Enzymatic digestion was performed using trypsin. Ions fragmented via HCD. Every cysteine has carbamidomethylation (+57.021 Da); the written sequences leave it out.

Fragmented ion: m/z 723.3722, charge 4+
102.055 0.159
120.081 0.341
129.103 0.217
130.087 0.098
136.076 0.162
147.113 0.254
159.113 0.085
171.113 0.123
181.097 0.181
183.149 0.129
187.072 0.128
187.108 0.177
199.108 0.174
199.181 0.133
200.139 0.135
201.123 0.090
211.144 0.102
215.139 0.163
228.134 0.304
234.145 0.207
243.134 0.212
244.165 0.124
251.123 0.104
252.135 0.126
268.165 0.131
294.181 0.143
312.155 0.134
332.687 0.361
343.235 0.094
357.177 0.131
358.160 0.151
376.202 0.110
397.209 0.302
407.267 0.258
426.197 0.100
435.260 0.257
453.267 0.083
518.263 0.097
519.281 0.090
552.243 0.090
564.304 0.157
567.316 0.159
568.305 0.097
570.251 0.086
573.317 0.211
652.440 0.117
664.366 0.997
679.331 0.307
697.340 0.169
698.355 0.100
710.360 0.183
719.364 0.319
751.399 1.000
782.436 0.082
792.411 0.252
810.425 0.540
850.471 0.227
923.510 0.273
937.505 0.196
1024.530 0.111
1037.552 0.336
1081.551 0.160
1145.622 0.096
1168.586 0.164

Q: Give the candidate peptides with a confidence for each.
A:
* EPIIEDILNLESSPTASGSSVSPGLYSK: firm

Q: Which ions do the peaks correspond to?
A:
- 102.06: a1+
- 129.10: y1-H2O+
- 130.09: y1-NH3+
- 136.08: imm. Y
- 147.11: y1+
- 159.11: int SV-CO
- 171.11: int GL
- 183.15: int PI-CO
- 187.11: int SV
- 199.11: y3++
- 200.14: int LN-CO
- 211.14: int PI
- 215.14: int IE-CO
- 228.13: int LN
- 234.15: y2+
- 243.13: int IE
- 268.17: int PGL
- 332.69: y6++
- 357.18: int NLE
- 358.16: int IED
- 376.20: y7++
- 397.21: y3+
- 435.26: b4-H2O+
- 453.27: b4+
- 518.26: int PGLYS
- 564.30: b5-H2O+
- 567.32: y5+
- 664.37: y6+
- 679.33: b6-H2O+
- 697.34: b6+
- 710.36: y15-H2O++
- 719.36: y15++
- 751.40: y7+
- 792.41: b7-H2O+
- 810.43: b7+
- 850.47: y8+
- 923.51: b8+
- 937.51: y9+
- 1024.53: y10+
- 1037.55: b9+
- 1081.55: y11+
- 1168.59: y12+

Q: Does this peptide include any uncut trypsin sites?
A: Missed sites: 0.

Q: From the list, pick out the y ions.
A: y1, y2, y3, y5, y6, y7, y8, y9, y10, y11, y12 and y15.

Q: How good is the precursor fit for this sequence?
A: The error is +3.5 ppm, given a calculated m/z of 723.3697.

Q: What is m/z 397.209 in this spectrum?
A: What appears at m/z 397.209 is y3+, namely the last 3 residues (YSK), charge 1+.